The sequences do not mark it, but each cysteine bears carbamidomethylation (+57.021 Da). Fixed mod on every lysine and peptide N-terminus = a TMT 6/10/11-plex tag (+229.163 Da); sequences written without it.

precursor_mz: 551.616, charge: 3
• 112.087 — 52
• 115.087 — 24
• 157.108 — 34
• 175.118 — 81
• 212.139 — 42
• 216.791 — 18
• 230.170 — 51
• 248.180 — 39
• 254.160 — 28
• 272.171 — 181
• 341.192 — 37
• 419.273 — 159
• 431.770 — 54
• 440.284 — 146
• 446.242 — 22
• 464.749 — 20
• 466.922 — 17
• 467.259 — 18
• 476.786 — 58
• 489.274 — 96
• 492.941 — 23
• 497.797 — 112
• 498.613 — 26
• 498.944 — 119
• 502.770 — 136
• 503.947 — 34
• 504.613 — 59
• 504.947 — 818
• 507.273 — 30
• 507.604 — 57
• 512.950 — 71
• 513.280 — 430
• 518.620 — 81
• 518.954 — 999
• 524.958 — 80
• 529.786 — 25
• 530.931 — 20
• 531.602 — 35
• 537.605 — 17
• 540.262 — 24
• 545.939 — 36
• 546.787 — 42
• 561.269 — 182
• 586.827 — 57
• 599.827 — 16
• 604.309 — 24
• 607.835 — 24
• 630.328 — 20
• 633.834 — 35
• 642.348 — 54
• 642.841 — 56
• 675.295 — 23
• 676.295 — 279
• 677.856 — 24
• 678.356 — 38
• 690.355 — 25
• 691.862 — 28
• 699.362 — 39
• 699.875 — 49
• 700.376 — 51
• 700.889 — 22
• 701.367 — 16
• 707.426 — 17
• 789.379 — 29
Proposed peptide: SEDDILRRS[Phospho]PR - confident
Mods: phosphorylation on S9
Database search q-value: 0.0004
Taxon: Danio rerio
Observed mass: 1651.826 Da
Order not shown by the fragments: S1-E2, L6-R7
Marked peaks:
• 112.087 — 52 (immonium R-NH3)
• 115.087 — 24 (?)
• 157.108 — 34 (y1-H2O+)
• 175.118 — 81 (y1+)
• 212.139 — 42 (?)
• 216.791 — 18 (?)
• 230.170 — 51 (tag ion)
• 248.180 — 39 (?)
• 254.160 — 28 (y2-H2O+)
• 272.171 — 181 (y2+)
• 341.192 — 37 (y3-H3PO4+)
• 419.273 — 159 (?)
• 431.770 — 54 (?)
• 440.284 — 146 (y7-H3PO4++)
• 446.242 — 22 (b2+)
• 464.749 — 20 (?)
• 466.922 — 17 (?)
• 467.259 — 18 (?)
• 476.786 — 58 (?)
• 489.274 — 96 (y7++)
• 492.941 — 23 (?)
• 497.797 — 112 (y8-H3PO4++)
• 498.613 — 26 (?)
• 498.944 — 119 (?)
• 502.770 — 136 (?)
• 503.947 — 34 (?)
• 504.613 — 59 (?)
• 504.947 — 818 (?)
• 507.273 — 30 (?)
• 507.604 — 57 (?)
• 512.950 — 71 (?)
• 513.280 — 430 (?)
• 518.620 — 81 (?)
• 518.954 — 999 (parent-H3PO4+++)
• 524.958 — 80 (?)
• 529.786 — 25 (b7++)
• 530.931 — 20 (?)
• 531.602 — 35 (?)
• 537.605 — 17 (?)
• 540.262 — 24 (?)
• 545.939 — 36 (parent-NH3+++)
• 546.787 — 42 (y8++)
• 561.269 — 182 (b3+)
• 586.827 — 57 (?)
• 599.827 — 16 (?)
• 604.309 — 24 (?)
• 607.835 — 24 (b8++)
• 630.328 — 20 (?)
• 633.834 — 35 (?)
• 642.348 — 54 (b9-H3PO4++)
• 642.841 — 56 (?)
• 675.295 — 23 (?)
• 676.295 — 279 (b4+)
• 677.856 — 24 (?)
• 678.356 — 38 (?)
• 690.355 — 25 (?)
• 691.862 — 28 (?)
• 699.362 — 39 (?)
• 699.875 — 49 (?)
• 700.376 — 51 (?)
• 700.889 — 22 (?)
• 701.367 — 16 (?)
• 707.426 — 17 (?)
• 789.379 — 29 (b5+)

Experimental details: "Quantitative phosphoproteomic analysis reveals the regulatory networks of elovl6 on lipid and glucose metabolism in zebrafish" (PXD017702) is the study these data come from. Sample source (organism): Danio rerio. Conditions of this sample: material: liver; extract: IMAC phosphopeptide enrichment; tmt mix: wild type and elovl6 knockout livers. Digestion enzyme: trypsin. Measured on Q Exactive Plus (HCD).